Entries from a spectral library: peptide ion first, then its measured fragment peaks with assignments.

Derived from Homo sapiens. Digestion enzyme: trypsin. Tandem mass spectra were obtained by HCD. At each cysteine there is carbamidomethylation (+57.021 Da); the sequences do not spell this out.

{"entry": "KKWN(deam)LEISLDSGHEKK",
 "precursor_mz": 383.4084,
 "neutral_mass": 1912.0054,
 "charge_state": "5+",
 "mzs": [110.071,120.081,127.086,129.102,130.050,130.065,130.086,136.075,143.118,147.112,155.081,155.117,159.091,171.113,173.128,175.071,175.119,183.113,185.055,195.087,197.129,201.123,203.066,215.139,225.159,229.118,240.134,243.133,257.196,262.154,264.108,267.108,270.181,271.161,275.207,282.118,290.663,299.668,305.163,324.130,327.683,328.182,334.178,343.184,350.869,355.696,369.151,378.207,386.241,386.721,391.690,397.146,400.697,404.250,409.232,411.160,434.259,434.754,443.262,444.234,448.240,457.242,466.265,478.268,483.241,488.281,490.239,491.768,492.263,498.193,500.763,506.338,508.176,526.188,539.257,540.281,541.308,557.265,558.304,596.258,598.330,613.335,634.385,639.274,645.335,654.276,669.337,670.331,671.389,672.287,685.362,687.351,758.417,782.415,783.404,800.415,852.425,869.439,887.462,1000.542],
 "intensities": [12,7,6,40,5,6,19,5,9,22,5,5,7,9,27,12,4,5,5,6,6,16,4,10,8,9,7,8,8,6,5,8,23,6,19,7,4,13,4,6,4,6,13,56,5,5,7,4,8,10,24,11,100,8,7,11,6,6,16,4,8,33,4,4,5,6,6,9,7,4,18,6,5,21,5,4,10,8,8,10,17,13,4,4,5,10,11,6,9,10,20,7,8,10,8,42,9,11,25,4],
 "assignment": ["imm(H)","","","b2^2+","","","y1-NH3","","","y1","","","imm(W)","","int. IS-CO","int. DS-CO","","int. IS-H2O","int. DS-H2O","int. GH","","int. IS","int. DS","int. LE-CO","","int. N(deam)L","","int. LE","b2","y4-H2O^2+","int. SGH-H2O","int. HE","","y4^2+","y2","int. SGH","y5-H2O^2+","y5^2+","y8^3+","int. GHE","b5-NH3^2+","","","y6^2+","","","","","y3-H2O","","y7-H2O^2+","int. DSGH","y7^2+","y3","","int. SGHE","","","","","y8-H2O^2+","y8^2+","","","","","","b8-H2O^2+","b8-NH3^2+","","","","","","","","y4","","b4","","y5","","","","","","","","b5","","y6","","","b6-H2O","b6-NH3","","","","","b8"]}
Confidence: 99%

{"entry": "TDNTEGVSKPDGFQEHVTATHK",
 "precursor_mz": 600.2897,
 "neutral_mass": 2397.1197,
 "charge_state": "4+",
 "mzs": [110.071,129.066,129.095,129.103,130.086,145.097,147.113,156.077,171.076,173.057,188.102,189.087,198.087,198.125,213.992,216.098,216.135,217.082,232.003,241.137,241.998,255.019,256.003,266.161,273.030,274.012,274.457,284.009,284.172,297.029,313.114,315.041,327.131,331.126,370.997,389.007,397.220,454.982,455.962,456.018,468.994,471.990,474.025,485.310,489.577,496.992,497.979,507.972,520.996,539.003,557.306,583.286,591.530,591.791,596.032,607.647,613.313,613.648,627.811,628.315,650.321,656.345,656.660,684.005,684.681,685.330,685.993,690.007,690.344,691.846,716.345,722.020,722.352,724.844,728.026,733.855,746.415,755.027,761.030,766.700,793.427,798.403,811.639,841.424,919.461,919.963,922.473,975.471,984.492,1217.412,1466.692,1713.572,2348.938],
 "intensities": [26,21,4,65,8,5,10,5,47,4,6,37,4,4,8,17,25,44,8,4,4,28,17,5,27,8,4,46,5,17,8,62,4,8,34,7,5,17,8,10,5,24,24,6,7,53,5,6,10,9,36,16,6,9,14,9,28,41,8,19,21,9,21,7,6,7,6,18,27,6,7,16,34,33,36,100,5,10,7,26,16,9,5,31,10,24,9,5,16,6,16,7,7],
 "assignment": ["imm(H)","","","y1-H2O","y1-NH3","","y1","","","","","a2","","","","","","b2","","","","","","y2-H2O","","","","","y2","","b3-H2O","","","b3","","","y7^2+","","","","","","","","y13^3+","","","","","","y5","","","","p-NH3^4+","","y17^3+","y17^3+ iso1","y11^2+","","","","","","","y12^2+","","y19^3+","y19^3+ iso1","","","","","y13-H2O^2+","y20^3+","y13^2+","","","","","y7","","","y15^2+","y17^2+","","y8","y18-NH3^2+","","","y13","",""]}
Confidence: 99%

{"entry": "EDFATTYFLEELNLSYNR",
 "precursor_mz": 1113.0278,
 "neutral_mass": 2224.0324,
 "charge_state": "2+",
 "mzs": [120.082,136.076,155.082,158.093,167.082,173.093,175.120,181.061,185.093,191.119,195.077,199.072,213.088,217.083,219.114,223.109,227.067,228.136,231.098,233.166,235.109,237.124,238.120,243.136,245.077,247.108,255.109,263.104,265.120,272.136,277.119,283.145,289.163,302.152,311.141,320.162,328.132,330.146,334.141,346.140,347.131,348.159,356.125,363.122,372.178,374.136,385.188,392.146,394.180,399.167,403.198,408.141,412.137,417.180,418.178,435.196,445.174,448.175,452.227,463.183,475.182,477.212,491.180,500.215,510.193,518.221,521.247,522.233,528.211,539.260,546.221,548.249,566.262,611.249,629.261,635.320,638.249,647.268,652.345,749.368,750.359,766.389,792.322,810.339,828.344,879.471,990.503,991.499,1008.515,1119.548,1120.534,1137.559,1250.645,1380.688,1397.710,1560.779,1561.785,1661.844,1662.799,1762.870],
 "intensities": [73,16,3,3,4,5,19,8,13,7,3,8,5,4,12,6,16,4,4,3,15,11,6,3,26,4,4,12,6,14,3,5,17,17,6,5,7,4,8,12,3,6,4,3,3,26,6,14,4,5,3,5,3,14,4,8,10,3,34,5,3,3,4,7,5,5,3,9,8,100,11,3,3,18,15,3,3,6,31,8,4,55,11,5,3,37,5,5,35,7,7,43,33,3,34,9,12,7,5,4],
 "assignment": ["imm(F)","imm(Y)","int. AT-H2O","y1-NH3","","int. AT","y1","","","int. FA-CO","","","","a2","int. FA","","b2-H2O","int. LN","","","int. DF-CO","int. TY-CO","","int. LE","b2","int. TY-H2O","","int. DF","int. TY","y2-NH3","","int. YF-CO","y2","int. FAT-H2O","int. YF","int. FAT","","","int. DFA","","","","","","int. LEE","b3-H2O","","b3","","","","","","","","y3-NH3","b4-H2O","","y3","b4","","","","","","","y4-H2O","y4-NH3","","y4","b5-H2O","","","","","y5-NH3","","b6-H2O","y5","y6-NH3","","y6","","b7-H2O","b7","y7","y8-H2O","y8-H2O iso1","y8","y9-H2O","y9-NH3","y9","y10","y11-NH3","y11","y12","y12 iso1","","","y14"]}
Confidence: 99%